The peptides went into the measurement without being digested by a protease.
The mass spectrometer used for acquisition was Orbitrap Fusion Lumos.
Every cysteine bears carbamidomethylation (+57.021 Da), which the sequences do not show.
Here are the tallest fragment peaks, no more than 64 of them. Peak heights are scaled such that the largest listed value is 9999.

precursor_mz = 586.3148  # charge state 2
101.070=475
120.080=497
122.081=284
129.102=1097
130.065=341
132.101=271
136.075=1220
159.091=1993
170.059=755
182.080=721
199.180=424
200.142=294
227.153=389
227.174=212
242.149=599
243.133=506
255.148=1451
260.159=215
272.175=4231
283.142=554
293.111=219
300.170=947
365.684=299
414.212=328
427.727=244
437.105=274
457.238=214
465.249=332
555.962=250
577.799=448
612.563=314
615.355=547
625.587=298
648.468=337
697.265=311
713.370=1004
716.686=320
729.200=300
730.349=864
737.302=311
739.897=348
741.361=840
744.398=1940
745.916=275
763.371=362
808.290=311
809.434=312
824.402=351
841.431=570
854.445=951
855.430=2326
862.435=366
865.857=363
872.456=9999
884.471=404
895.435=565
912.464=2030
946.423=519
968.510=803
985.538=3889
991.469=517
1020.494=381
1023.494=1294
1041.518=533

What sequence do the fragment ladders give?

Given a precursor m/z of 586.3148 and a charge of 2+, the neutral mass equals 1170.615 Da.

For the y series, read from the C-terminus and start from water plus a proton (19.018):
y1 132.101: +113.083 = L/I
y2 260.159: +128.058 = Q
y 615.355: +355.196 = a stretch that the mass alone does not identify
y 744.398: +129.043 = E
y 872.456: +128.058 = Q
y 985.538: +113.082 = L/I
The gap from the last y ion to the whole peptide (MH+) is 186.08, which corresponds to W

b ladder, read from the N-terminal end, beginning with a proton (1.007):
b2 300.170: +299.163 = possibly L/I + W
b 713.370: +413.200 = a stretch that the mass alone does not identify
b 841.431: +128.061 = Q
b 912.464: +71.033 = A
Difference between MH+ less water and the last b ion: 241.15 = possibly L/I + Q

Across the two ladders, b 713.370 to the complement of y 615.355: 156.10 = R

Answer: the peptide is WLQERQAQL, with calculated mass 1170.615 Da. The masses do not tell L from I, so that choice is not read from the ladders.

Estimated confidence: 0.99
Peak annotations:
  872.456 y7+
  272.175 a2+
  985.538 y8+
  855.430 y7-NH3+
  912.464 b7+
  159.091 immonium W
  744.398 y6+
  1023.494 b8-NH3+
  713.370 b5+
  854.445 y7-H2O+
  300.170 b2+
  968.510 y8-NH3+
  242.149 y2-H2O+
  841.431 b6+
  895.435 b7-NH3+
  615.355 y5+
  243.133 y2-NH3+
  101.070 immonium Q
  577.799 p-NH3++
  884.471 a7+
  824.402 b6-NH3+
  132.101 y1+
  427.727 y7-H2O++
  260.159 y2+